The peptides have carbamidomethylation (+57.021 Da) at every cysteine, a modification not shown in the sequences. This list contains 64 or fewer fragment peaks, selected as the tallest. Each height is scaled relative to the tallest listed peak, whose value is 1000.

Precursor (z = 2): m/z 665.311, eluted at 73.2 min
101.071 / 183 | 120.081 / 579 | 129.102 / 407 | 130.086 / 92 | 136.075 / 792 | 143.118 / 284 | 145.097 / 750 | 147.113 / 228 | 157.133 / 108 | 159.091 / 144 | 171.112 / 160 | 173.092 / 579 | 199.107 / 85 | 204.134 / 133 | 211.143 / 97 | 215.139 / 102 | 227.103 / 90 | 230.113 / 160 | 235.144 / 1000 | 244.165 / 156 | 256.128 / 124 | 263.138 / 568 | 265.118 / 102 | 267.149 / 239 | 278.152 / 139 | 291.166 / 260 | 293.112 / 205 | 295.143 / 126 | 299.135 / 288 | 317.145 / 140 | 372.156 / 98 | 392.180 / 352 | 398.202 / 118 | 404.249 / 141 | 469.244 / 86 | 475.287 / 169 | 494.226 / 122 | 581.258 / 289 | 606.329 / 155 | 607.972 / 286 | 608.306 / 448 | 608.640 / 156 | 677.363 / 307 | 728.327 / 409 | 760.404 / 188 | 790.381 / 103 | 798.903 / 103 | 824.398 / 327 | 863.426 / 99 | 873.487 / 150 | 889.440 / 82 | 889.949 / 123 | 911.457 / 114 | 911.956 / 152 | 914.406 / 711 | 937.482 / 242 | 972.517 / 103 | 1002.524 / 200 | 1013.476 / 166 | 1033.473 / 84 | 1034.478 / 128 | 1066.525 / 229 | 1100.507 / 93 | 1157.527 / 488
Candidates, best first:
  TAGSVWFSSEMK, probability 99%
Chemical formula: C59H88N14O19S; Calculated monoisotopic mass: 1328.6071 Da; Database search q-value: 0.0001
Assigned peaks: a2 at 145.097; y7 at 914.406; immonium F at 120.081; b2 at 173.092; y10 at 1157.527; y6 at 728.327; y1-18 at 129.102; y5 at 581.258; b4-18 at 299.135; y1 at 147.113; y8 at 1013.476; b3 at 230.113; immonium W at 159.091; b4 at 317.145; y2 at 278.152; y4 at 494.226; b5-18 at 398.202; y9 at 1100.507; y1-17 at 130.086
Probable second peptide in the scan: VYEIM[Oxidation]AMALSGK [z=2] - y2 at 204.134; b2 at 263.138; y3 at 291.166; b3 at 392.180; y4 at 404.249; y5 at 475.287; y6 at 606.329; y7 at 677.363; y8 at 824.398; y9 at 937.482; y10 at 1066.525

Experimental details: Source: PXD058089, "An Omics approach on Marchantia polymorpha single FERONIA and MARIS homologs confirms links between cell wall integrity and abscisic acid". Derived from Marchantia polymorpha. Sample details: run type: fraction series; material: thallus with rhizoids; pooled conditions: Tak-1, Tak-2, Mpfer-1, Mpmri-1; extract: strong cation exchange fractionation; fraction: SCX fraction 7. The peptides result from digestion with trypsin. The fragmentation method was HCD, and the measurements were made on Q Exactive Plus.